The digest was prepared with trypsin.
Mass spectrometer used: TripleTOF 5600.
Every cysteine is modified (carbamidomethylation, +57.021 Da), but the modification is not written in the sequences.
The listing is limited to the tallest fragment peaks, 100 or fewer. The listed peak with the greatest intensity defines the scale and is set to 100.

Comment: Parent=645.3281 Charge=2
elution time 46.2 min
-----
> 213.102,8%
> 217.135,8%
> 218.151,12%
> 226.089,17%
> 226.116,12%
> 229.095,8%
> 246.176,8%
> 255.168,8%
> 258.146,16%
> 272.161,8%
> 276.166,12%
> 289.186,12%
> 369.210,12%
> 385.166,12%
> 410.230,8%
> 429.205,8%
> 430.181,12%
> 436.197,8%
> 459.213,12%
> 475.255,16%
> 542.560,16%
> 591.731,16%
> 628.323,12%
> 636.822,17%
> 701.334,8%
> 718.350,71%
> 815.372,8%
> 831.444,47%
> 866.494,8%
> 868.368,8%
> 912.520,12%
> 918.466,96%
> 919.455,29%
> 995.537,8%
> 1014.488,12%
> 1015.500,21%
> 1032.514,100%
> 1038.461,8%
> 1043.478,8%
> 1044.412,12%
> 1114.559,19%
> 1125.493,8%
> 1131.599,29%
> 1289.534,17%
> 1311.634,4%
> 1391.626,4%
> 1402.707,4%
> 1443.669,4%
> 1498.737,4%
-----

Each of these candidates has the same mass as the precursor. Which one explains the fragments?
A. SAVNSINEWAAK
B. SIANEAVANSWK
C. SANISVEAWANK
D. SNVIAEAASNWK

A; SAVNSINEWAAK. Ion types: b and y; matched: 9 for A, 1 for B, 3 for C and 0 for D.

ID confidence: very high
Fragment annotation: y2 = 218.151, y3 = 289.186, y6 = 718.350, y7 = 831.444, y8 = 918.466, y9 = 1032.514, y10 = 1131.599, b3 = 258.146, b5 = 459.213, y3-NH3 = 272.161, y6-NH3 = 701.334, y9-H2O = 1014.488, y9-NH3 = 1015.500, y10-NH3 = 1114.559, prec-NH3 2+ = 636.822